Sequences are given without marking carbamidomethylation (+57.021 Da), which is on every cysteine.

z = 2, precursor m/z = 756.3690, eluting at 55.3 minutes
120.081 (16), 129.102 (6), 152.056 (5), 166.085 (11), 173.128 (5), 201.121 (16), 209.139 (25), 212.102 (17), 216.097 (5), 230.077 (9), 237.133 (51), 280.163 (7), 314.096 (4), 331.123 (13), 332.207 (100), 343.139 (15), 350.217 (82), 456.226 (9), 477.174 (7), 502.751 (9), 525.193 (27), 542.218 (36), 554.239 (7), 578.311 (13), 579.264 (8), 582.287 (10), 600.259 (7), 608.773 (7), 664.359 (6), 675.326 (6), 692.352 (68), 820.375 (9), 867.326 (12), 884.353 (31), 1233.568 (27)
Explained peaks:
y1+: 166.09
y7+: 820.38
b2+: 237.13
b3+: 350.22
b5+: 578.31
b6+: 692.35
b9++: 502.75
b11+: 1233.57
b3-H2O+: 332.21
b6-NH3+: 675.33
b11-NH3++: 608.77
a2+: 209.14
a6+: 664.36
int NP: 212.10
int NT: 216.10
int ND: 230.08
int TND: 331.12
int IPMN: 456.23
int PNTND: 542.22
int PMNPN: 554.24
Imm-F: 120.08
Ranking:
* HVIPMNPNTNDLF [99%]
Modified residues: none
Calculated mass: 1510.7238 Da
Backbone bonds with an ion: 7 of 12
Source protein: Plastin-2 (LCP1, P13796)
Species: Homo sapiens
Stretches of unproven order: H1-V2, P4-M5, P7-T9, N10-D11

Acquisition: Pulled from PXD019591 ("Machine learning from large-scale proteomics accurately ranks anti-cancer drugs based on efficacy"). The specimen is from Homo sapiens. Experimental condition: material: cancer cell line. enzyme=trypsin. Instrument = Q Exactive Plus.